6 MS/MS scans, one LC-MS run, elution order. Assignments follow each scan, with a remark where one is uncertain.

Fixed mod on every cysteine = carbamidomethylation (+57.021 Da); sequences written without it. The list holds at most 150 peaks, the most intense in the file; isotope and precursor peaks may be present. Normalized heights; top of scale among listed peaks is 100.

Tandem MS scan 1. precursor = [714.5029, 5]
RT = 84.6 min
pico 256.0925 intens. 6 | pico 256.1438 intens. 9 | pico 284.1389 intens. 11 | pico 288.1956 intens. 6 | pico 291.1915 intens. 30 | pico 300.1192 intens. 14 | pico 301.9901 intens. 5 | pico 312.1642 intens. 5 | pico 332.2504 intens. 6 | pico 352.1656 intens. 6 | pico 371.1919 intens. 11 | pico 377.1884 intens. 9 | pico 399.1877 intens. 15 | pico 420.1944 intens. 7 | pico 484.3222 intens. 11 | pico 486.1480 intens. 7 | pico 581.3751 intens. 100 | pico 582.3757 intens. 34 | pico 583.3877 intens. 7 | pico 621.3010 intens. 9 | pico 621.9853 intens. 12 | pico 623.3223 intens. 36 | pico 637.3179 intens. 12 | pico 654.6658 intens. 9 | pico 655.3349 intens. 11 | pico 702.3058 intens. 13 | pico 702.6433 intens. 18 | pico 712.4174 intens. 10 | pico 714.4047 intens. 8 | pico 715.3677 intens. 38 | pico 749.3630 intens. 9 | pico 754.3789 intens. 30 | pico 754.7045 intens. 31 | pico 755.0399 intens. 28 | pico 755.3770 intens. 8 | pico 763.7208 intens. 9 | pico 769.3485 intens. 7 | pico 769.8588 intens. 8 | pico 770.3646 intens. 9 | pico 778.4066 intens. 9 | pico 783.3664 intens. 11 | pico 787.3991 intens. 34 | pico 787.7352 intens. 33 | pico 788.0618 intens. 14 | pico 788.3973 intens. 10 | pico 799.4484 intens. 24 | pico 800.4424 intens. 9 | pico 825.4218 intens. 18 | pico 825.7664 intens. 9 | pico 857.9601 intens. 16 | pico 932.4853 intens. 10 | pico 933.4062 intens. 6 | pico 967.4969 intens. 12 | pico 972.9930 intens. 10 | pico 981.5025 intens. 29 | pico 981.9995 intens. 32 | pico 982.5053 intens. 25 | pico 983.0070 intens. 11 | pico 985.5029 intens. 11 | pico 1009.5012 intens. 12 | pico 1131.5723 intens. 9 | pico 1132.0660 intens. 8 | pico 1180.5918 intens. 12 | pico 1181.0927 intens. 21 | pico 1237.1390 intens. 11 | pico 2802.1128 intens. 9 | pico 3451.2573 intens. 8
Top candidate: unassigned
Measured neutral mass: 3567.478 Da

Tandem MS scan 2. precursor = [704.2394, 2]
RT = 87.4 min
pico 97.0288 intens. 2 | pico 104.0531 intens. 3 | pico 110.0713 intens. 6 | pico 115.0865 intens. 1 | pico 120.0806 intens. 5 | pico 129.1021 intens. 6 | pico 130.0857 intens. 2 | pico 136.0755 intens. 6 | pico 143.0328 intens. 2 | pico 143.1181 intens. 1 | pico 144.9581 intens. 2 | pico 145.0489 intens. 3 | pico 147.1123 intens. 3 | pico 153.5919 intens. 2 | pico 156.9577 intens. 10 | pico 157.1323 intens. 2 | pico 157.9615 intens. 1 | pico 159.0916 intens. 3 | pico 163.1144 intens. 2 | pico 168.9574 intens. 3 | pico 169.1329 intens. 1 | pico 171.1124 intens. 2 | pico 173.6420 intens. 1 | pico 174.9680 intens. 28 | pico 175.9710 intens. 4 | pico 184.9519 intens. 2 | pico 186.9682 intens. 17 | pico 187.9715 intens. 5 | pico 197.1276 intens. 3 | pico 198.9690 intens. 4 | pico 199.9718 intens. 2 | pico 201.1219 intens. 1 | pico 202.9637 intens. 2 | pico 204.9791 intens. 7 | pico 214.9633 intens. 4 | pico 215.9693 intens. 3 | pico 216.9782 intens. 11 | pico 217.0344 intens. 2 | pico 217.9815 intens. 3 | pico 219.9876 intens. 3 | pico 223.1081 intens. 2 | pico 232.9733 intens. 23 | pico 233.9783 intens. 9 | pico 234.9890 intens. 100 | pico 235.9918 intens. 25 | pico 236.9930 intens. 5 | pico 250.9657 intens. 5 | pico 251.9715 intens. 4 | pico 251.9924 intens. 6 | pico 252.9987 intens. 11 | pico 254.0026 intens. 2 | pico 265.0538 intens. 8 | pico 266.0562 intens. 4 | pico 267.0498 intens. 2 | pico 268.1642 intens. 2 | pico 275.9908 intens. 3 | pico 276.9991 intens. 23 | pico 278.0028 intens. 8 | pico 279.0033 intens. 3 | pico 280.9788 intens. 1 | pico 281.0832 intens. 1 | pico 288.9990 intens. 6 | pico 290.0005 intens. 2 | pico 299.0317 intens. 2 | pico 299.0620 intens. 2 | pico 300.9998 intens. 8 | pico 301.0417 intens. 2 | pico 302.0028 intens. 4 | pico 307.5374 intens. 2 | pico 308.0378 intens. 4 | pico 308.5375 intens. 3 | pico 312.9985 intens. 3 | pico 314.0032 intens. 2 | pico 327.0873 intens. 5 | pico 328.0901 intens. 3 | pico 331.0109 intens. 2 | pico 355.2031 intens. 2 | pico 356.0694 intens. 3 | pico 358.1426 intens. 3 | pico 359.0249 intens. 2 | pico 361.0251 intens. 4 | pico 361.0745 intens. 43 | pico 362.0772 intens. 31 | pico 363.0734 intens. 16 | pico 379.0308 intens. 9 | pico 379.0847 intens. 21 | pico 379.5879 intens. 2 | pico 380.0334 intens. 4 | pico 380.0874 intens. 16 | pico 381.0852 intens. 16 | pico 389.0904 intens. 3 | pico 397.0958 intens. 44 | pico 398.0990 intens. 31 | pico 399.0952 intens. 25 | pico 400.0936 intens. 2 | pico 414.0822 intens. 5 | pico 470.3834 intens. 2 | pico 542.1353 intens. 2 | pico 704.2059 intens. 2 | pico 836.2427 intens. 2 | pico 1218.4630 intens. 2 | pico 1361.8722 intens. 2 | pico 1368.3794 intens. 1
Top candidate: no confident match
Measured neutral mass: 1406.464 Da

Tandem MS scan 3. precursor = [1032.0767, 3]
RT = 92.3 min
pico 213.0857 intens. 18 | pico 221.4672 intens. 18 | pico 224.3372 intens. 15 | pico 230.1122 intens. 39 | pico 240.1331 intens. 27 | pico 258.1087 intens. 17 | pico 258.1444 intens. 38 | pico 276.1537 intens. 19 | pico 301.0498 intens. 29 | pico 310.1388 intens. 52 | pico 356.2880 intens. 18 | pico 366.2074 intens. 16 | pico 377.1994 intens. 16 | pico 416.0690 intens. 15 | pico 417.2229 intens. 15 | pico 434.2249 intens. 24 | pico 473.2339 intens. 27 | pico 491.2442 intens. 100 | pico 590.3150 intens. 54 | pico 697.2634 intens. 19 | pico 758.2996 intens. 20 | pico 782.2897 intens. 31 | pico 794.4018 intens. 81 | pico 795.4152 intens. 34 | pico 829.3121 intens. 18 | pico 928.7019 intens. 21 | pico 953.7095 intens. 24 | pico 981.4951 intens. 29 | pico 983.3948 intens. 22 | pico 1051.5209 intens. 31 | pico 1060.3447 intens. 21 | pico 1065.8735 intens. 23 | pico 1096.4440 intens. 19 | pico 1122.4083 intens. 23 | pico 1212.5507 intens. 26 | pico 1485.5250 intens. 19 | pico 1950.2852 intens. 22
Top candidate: not identified
Measured neutral mass: 3093.208 Da

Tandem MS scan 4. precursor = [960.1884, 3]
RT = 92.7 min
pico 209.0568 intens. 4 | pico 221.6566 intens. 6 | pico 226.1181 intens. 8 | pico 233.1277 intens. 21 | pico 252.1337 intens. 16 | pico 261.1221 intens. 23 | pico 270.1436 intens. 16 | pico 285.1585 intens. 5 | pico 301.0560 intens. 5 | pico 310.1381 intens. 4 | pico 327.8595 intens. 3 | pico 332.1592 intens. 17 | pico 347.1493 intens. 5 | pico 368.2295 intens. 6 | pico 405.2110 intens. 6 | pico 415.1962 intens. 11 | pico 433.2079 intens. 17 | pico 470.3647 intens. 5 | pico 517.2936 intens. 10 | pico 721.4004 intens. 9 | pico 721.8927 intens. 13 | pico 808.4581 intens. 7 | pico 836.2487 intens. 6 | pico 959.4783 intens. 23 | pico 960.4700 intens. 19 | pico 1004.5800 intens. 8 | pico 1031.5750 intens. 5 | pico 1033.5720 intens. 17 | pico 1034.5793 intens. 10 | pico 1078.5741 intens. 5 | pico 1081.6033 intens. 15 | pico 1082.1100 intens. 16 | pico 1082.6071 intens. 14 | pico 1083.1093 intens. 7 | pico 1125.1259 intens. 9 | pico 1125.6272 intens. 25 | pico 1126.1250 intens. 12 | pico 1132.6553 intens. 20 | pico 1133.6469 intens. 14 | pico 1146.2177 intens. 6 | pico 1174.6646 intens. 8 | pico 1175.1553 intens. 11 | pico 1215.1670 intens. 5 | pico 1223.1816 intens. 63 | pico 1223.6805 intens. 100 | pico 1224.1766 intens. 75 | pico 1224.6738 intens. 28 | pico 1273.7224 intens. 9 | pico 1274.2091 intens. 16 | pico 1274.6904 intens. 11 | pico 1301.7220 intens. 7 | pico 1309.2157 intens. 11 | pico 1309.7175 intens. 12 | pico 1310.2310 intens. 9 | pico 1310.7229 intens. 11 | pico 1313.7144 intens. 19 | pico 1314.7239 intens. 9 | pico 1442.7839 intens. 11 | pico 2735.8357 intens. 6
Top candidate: unidentified
Measured neutral mass: 2877.543 Da

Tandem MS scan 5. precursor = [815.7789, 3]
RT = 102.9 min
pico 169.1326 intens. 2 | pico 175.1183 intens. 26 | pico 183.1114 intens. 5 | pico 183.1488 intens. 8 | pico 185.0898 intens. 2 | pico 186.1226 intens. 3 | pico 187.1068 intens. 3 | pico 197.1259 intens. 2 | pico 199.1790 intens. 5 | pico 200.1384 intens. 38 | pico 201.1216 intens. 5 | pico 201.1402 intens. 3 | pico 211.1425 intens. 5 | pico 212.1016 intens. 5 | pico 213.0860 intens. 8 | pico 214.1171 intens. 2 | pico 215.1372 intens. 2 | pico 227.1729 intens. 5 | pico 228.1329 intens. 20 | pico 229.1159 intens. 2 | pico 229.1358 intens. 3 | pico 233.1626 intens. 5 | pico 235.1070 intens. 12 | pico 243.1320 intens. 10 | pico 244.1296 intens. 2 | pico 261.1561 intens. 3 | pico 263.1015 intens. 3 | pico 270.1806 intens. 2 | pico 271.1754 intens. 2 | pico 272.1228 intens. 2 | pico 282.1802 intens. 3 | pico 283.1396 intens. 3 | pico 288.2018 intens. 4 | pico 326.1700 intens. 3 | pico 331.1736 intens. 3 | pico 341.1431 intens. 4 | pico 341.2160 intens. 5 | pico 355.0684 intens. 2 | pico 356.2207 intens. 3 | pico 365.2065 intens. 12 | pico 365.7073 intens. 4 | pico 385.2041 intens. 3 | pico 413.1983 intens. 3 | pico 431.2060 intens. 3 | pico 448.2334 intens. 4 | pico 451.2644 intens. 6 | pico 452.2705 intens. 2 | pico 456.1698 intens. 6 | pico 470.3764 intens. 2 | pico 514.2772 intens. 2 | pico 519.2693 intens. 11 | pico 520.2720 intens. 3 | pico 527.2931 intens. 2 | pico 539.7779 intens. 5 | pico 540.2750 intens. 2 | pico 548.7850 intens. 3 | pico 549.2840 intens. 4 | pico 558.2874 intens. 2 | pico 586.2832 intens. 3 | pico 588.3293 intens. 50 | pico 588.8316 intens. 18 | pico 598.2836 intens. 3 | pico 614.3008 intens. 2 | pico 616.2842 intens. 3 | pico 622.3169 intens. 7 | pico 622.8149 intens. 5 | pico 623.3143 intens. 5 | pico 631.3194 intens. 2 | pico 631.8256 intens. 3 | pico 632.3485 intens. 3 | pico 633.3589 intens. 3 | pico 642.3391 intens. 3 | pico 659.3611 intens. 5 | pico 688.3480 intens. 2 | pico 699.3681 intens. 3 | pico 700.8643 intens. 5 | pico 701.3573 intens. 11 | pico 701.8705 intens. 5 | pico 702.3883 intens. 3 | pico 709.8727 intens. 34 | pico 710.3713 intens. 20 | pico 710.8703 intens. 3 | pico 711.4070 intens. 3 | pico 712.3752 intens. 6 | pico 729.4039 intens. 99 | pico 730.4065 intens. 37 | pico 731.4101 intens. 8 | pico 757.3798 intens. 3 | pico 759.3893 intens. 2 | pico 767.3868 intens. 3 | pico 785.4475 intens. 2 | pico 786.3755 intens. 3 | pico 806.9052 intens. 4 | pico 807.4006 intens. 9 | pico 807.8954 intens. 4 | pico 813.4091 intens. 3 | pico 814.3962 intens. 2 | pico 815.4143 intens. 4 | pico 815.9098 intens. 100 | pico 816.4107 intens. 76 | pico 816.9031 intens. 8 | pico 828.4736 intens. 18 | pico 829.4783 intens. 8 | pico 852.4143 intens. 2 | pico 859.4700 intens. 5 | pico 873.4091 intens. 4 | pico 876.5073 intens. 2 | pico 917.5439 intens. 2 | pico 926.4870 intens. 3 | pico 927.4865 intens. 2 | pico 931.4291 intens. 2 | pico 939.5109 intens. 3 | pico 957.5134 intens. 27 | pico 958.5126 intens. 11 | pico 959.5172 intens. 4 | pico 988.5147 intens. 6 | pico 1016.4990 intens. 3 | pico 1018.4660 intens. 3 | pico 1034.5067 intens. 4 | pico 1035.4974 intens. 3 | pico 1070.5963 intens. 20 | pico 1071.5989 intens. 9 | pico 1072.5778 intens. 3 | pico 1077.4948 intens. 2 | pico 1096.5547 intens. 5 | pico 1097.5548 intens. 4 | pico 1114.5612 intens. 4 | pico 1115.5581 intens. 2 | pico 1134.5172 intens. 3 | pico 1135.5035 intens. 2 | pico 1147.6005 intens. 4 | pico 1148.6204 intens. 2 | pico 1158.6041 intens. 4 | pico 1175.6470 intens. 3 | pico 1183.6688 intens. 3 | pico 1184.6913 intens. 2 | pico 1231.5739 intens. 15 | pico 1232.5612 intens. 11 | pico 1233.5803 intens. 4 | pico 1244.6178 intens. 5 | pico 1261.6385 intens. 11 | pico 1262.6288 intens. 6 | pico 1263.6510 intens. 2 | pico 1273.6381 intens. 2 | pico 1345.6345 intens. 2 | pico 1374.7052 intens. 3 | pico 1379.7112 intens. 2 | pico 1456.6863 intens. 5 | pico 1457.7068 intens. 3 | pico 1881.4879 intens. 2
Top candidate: no confident match
Measured neutral mass: 2444.315 Da

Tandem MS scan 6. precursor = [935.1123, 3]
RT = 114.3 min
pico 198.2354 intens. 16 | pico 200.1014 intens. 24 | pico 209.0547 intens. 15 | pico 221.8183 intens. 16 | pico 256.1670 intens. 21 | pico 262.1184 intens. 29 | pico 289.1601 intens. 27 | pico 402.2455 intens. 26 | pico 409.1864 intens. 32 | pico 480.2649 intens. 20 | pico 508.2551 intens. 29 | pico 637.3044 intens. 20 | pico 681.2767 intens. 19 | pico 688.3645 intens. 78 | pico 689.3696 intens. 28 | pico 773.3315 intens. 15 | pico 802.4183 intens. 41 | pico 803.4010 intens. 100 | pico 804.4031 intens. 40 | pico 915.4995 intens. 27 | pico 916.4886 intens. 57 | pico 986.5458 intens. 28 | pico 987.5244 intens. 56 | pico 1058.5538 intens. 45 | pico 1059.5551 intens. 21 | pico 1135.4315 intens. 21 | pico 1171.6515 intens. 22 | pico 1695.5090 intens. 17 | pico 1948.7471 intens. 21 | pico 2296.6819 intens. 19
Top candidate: not identified
Measured neutral mass: 2802.315 Da

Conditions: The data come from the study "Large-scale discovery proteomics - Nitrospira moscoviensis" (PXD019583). The analysed material came from Nitrospira moscoviensis. Experimental condition: run type: fraction series; strain: M-1; genome: NZ_CP011801.1; material: cells; medium: NOB mineral salts medium with nitrite; setting: membrane bioreactor, steady state; extract: soluble protein fraction, high pH reversed-phase fractionated; fraction: high pH fraction 7. Proteins were proteolysed with trypsin. The measurements were made on Q Exactive.